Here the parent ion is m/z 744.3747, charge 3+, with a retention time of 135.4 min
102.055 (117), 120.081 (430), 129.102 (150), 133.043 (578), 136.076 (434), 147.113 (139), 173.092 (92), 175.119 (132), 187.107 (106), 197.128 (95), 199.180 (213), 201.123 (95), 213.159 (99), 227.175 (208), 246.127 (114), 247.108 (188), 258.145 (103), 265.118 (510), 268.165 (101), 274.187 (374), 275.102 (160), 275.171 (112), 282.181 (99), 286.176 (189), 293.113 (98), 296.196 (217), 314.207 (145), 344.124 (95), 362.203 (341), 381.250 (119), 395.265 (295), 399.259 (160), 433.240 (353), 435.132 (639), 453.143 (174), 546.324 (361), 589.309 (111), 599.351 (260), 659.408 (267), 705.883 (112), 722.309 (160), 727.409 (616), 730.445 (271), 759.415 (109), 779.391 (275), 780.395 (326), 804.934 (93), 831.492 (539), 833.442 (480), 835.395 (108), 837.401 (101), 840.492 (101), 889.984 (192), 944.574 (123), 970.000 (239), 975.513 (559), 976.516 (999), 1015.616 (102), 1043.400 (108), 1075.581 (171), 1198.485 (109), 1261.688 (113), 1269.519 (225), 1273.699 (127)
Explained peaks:
* 102.055 = a1+
* 129.102 = y1-H2O+
* 133.043 = immonium C(cam)
* 136.076 = immonium Y
* 147.113 = y1+
* 173.092 = y3-NH3++
* 199.180 = int LI-CO
* 227.175 = int LI
* 258.145 = y2-NH3+
* 265.118 = a2+
* 268.165 = int LGP
* 275.102 = b2-H2O+
* 275.171 = y2+
* 286.176 = int AIT
* 293.113 = b2+
* 362.203 = y3+
* 399.259 = int ITAL
* 433.240 = y4+
* 435.132 = b3-H2O+
* 453.143 = b3+
* 546.324 = y5+
* 659.408 = y6+
* 705.883 = y13++
* 730.445 = y7+
* 804.934 = y15++
* 831.492 = y8+
* 833.442 = y16++
* 889.984 = y17++
* 944.574 = y9+
* 970.000 = y18++
* 1015.616 = y10+
* 1198.485 = b10-H2O+
* 1269.519 = b11-H2O+
* 1273.699 = y12+
Best hit: EYC(cam)LGPTHEEAITALIASQK
Probability: 99%
Other possibilities: none found
Modifications: carbamidomethylation on C3
Elemental formula: C97H155N25O33S
Monoisotopic mass: 2230.0940 Da
Mass error: +3.7 ppm
Share of listed intensity explained: 55%
Bonds covered: 16 of 19
Probable co-eluting peptide: EGEAGGDAGQGGGFEALGAPLDVR (3+, m/z 744.02): y1+ 175.119, y2+ 274.187, y5+ 599.351, y7+ 727.409, y8+ 840.492, b13+ 1043.400

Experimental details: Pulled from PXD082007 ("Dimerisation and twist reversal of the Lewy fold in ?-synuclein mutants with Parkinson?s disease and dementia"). The sample material stems from Homo sapiens. Conditions of this sample: material: brain; extract: sarkosyl-insoluble fraction; clinical group: Parkinson's disease; method: label-free LC-MS/MS, Q Exactive Plus. Cleaved with trypsin. Fragmentation | HCD.